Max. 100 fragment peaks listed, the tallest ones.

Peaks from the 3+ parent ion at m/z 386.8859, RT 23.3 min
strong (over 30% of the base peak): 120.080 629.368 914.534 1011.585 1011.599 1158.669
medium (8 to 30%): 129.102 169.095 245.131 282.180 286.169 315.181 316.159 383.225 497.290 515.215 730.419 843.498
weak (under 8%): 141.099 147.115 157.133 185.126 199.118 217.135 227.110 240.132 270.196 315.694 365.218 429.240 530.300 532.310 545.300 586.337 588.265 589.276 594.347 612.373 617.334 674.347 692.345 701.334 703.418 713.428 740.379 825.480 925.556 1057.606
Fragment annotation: 147.115 [y1 +K]; 532.310 [y4 +EQK]; 629.368 [y5 +P]; 315.181 [y5(2+)]; 730.419 [y6 +T]; 843.498 [y7 +L]; 914.534 [y8 +A]; 1011.585 [y9 +P]; 245.131 [b2 +FP]; 316.159 [b3 +A]; 530.300 [b5 +LT]; 129.102 [y1-H2O]; 825.480 [y7-H2O]; 497.290 [y9-H2O(2+)]; 217.135 [a2]; 120.080 [F immonium]
Interpretation: FPALTPEQKK
Confidence in the match: 99%
Elemental formula: C54H87N13O15; Theoretical neutral mass: 1157.6445 Da; Mass error: -7.4 ppm; Intensity explained: 44%; Cleavages seen: 7 of 9; Observed mass: 1157.636 Da; Residues the ladder does not order: E7-K9

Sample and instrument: The enzyme used for digestion was trypsin.